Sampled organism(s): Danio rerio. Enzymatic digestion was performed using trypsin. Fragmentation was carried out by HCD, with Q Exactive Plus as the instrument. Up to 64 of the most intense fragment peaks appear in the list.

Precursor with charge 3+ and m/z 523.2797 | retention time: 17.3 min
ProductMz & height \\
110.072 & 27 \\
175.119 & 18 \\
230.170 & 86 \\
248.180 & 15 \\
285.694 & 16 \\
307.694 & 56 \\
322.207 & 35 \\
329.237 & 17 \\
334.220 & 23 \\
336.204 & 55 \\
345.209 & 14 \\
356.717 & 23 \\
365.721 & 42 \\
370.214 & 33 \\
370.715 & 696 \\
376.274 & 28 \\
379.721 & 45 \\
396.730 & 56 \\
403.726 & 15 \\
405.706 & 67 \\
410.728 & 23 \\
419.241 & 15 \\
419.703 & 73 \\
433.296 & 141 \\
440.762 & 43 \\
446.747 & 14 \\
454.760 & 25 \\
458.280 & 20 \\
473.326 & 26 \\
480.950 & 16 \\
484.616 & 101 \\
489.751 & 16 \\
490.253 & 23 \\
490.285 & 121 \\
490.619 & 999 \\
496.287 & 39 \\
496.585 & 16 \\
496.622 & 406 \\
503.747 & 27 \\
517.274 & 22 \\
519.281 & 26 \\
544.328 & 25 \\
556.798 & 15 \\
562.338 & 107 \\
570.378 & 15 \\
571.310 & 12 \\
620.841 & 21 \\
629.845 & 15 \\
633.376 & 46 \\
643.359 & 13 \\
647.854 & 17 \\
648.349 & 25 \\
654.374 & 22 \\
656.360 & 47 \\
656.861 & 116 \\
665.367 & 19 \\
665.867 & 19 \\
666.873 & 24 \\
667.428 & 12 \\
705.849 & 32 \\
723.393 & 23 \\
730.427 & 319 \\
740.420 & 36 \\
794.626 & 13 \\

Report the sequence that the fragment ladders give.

With a charge of 3+, the precursor at m/z 523.2797 amounts to 1566.817 Da as a neutral molecule.

y series (read from the C-terminus; start 19.018, water plus a proton):
y1 376.274: +357.256 = K(+229.16)
y2 433.296: +57.022 = G
y3 562.338: +129.042 = E
y4 633.376: +71.038 = A
y5 730.427: +97.051 = P
From: last y ion; to: whole peptide (MH+); difference: 837.40 = an open gap

b ladder from the N-terminus, baseline proton = 1.007:
b1 329.237: +328.230 = V with the terminal +229.16
b2 458.280: +129.043 = E

Given the precursor mass, the b ion at 458.280 and the y ion at 730.427 break bonds that are 380.12 apart: an open gap

Partial sequence: (+229.16)-VE<380.12>PAEGK(+229.16).

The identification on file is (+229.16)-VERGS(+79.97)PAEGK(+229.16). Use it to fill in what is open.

RGS(+79.97) weighs 380.121, for the gap of 380.12.
Calculated mass 1566.817 Da; observed 1566.817 Da.

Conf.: high
Peak annotations: 490.619 = precursor-H3PO4+++, 370.715 = b5-H3PO4++, 730.427 = y5, 433.296 = y2, 562.338 = y3, 230.170 = cleaved tag, 419.703 = b5++, 307.694 = b3++, 336.204 = b4++, 633.376 = y4, 365.721 = y5++, 740.420 = b5-H3PO4, 376.274 = y1, 503.747 = b7++, 519.281 = b8-H3PO4++, 454.760 = b7-H3PO4++, 544.328 = y3-H2O, 517.274 = precursor-H2O+++, 654.374 = b4-NH3, 458.280 = b2, 329.237 = b1, 419.241 = b6-H3PO4++, 571.310 = y9-H3PO4++